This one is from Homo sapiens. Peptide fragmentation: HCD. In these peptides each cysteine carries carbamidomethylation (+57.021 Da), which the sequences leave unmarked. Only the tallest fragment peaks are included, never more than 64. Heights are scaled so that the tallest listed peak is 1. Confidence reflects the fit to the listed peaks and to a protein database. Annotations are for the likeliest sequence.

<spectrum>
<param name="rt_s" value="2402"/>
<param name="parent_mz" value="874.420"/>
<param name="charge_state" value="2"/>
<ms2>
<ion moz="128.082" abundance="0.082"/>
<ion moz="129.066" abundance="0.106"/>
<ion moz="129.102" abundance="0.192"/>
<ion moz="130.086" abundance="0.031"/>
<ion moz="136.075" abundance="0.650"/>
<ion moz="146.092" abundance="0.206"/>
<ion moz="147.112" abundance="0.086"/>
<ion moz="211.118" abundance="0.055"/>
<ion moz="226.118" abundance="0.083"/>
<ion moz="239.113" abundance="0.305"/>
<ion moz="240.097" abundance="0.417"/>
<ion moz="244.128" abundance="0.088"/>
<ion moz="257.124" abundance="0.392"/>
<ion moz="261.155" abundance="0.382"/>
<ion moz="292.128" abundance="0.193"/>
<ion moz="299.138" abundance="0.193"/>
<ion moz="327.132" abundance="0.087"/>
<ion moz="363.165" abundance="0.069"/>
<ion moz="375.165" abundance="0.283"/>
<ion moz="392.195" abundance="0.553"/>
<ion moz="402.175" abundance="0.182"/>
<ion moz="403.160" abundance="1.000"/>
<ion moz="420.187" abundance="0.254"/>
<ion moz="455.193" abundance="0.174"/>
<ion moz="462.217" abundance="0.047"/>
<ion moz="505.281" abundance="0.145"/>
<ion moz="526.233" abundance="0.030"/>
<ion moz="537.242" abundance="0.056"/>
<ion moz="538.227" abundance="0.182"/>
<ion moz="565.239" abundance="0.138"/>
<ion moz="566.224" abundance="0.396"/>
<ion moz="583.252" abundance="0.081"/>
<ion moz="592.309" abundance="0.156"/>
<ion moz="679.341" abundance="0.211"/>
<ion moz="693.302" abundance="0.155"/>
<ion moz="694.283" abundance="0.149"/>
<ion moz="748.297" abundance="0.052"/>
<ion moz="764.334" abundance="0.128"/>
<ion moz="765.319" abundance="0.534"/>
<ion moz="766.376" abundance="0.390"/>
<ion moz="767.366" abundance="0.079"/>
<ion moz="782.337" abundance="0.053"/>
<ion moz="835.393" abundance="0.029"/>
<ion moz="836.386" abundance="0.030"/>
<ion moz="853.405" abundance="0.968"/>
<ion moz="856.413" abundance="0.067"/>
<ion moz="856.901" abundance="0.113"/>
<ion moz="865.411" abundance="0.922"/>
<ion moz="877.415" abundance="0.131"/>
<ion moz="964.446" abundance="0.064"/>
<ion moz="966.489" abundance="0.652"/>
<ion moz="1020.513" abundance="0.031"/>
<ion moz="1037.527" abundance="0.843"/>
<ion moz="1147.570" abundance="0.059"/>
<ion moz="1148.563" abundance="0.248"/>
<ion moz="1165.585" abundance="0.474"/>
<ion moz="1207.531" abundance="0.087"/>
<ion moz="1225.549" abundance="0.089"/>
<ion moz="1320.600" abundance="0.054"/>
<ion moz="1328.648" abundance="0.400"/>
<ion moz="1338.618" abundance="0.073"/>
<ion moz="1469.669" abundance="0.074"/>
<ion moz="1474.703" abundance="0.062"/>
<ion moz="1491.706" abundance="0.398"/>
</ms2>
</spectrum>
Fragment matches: 129.10: y(1)-H2O | 130.09: y(1)-NH3 | 136.08: immonium Y | 147.11: y(1) | 239.11: b(2)-H2O | 240.10: b(2)-NH3 | 244.13: y(2)-NH3 | 257.12: b(2) | 261.16: y(2) | 292.13: int. QY | 299.14: int. YY-CO | 327.13: int. YY | 363.17: int. YQA | 375.17: y(3)-NH3 | 392.20: y(3) | 402.18: b(3)-H2O | 403.16: b(3)-NH3 | 420.19: b(3) | 455.19: int. QYY | 505.28: y(4) | 565.24: b(4)-H2O | 566.22: b(4)-NH3 | 583.25: b(4) | 592.31: y(5) | 679.34: y(6) | 693.30: b(5)-H2O | 694.28: b(5)-NH3 | 764.33: b(6)-H2O | 765.32: b(6)-NH3 | 766.38: y(7) | 835.39: y(8)-H2O | 836.39: y(8)-NH3 | 853.41: y(8) | 865.41: precursor-H2O++ | 877.42: b(7)-H2O | 964.45: b(8)-H2O | 966.49: y(9) | 1037.53: y(10) | 1147.57: y(11)-H2O | 1148.56: y(11)-NH3 | 1165.59: y(11) | 1225.55: b(11)-H2O | 1328.65: y(12) | 1338.62: b(12)-H2O | 1469.67: b(13)-H2O | 1491.71: y(13)
Candidate: QQYYQALSSSSIMNK
Confidence: near certain
Chemical formula: C75H118N20O26S | Bonds covered: 13 of 14 | Protein match: Tropomodulin-1 (TMOD1, P28289) | Residues: 144-158 | Species: Homo sapiens | Observed mass: 1746.825 Da | Residues the ladder does not order: none